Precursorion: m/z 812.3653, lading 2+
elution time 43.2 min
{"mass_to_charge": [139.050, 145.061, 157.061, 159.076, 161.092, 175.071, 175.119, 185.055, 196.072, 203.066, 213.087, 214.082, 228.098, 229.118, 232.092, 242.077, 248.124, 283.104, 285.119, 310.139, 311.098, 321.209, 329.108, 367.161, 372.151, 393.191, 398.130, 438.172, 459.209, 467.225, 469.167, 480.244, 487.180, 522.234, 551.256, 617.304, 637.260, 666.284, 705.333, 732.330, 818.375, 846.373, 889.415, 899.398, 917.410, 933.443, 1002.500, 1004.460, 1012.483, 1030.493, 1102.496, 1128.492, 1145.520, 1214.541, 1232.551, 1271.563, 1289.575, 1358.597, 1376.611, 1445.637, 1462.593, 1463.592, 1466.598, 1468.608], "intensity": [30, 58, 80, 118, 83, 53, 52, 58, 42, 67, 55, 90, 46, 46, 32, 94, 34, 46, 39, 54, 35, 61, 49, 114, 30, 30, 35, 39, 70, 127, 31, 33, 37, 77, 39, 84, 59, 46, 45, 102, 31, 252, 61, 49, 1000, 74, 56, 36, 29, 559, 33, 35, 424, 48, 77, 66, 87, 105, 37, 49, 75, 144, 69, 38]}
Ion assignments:
  175.12 y1 +R
  393.19 y3 +MS
  522.23 y4 +E
  637.26 y5 +D
  1102.50 b6
Candidate: (tmtpro)-FQYEDDEMSR
Confidence: 90%
Modifications: a TMTpro tag on the N-terminus | Molecular formula: C63[13C]7H103N15[15N]2O25S | Bonds covered: 4 of 9 | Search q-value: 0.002 | Residues whose order the peaks leave open: F1-D5, M8-S9

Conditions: Species of origin: Mus musculus. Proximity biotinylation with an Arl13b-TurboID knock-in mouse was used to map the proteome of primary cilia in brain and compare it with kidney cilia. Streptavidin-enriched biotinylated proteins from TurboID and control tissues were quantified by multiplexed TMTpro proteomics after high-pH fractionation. Conditions of this sample: extract: streptavidin-enriched biotinylated proteins; fraction: fraction 1. Proteolysis was carried out with trypsin. Fragmentation was done with HCD.